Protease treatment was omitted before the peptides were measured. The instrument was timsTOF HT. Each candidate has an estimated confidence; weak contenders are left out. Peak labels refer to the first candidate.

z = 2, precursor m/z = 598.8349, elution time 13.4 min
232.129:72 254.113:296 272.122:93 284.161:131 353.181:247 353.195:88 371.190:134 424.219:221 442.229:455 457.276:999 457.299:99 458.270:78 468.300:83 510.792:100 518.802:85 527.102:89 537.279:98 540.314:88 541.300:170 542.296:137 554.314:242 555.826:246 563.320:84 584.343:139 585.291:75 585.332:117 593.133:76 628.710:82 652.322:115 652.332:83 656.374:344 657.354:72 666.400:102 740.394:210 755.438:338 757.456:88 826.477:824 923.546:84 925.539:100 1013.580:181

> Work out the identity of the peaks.
232.129  y3+ +AAA
457.276  y5+ +PK
585.332  y6+ +Q
656.374  y7+ +A
755.438  y8+ +V
826.477  y9+ +A
925.539  y10+ +V
272.122  b3+ +SPS
371.190  b4+ +V
442.229  b5+ +A
541.300  b6+ +V
740.394  b8+ +AQ
518.802  b11++ +PKA
554.314  b12++ +A
254.113  b3-H2O+
353.181  b4-H2O+
424.219  b5-H2O+
284.161  int(PSV)

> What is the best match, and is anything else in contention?
1. SPSVAVAQPKAAA (near certain)

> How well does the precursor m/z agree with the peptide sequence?
Calc. m/z 598.8353, error -0.7 ppm.

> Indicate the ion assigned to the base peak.
m/z 457.276 is labelled y5+, which refers to the last 5 residues (PKAAA), charge 1+.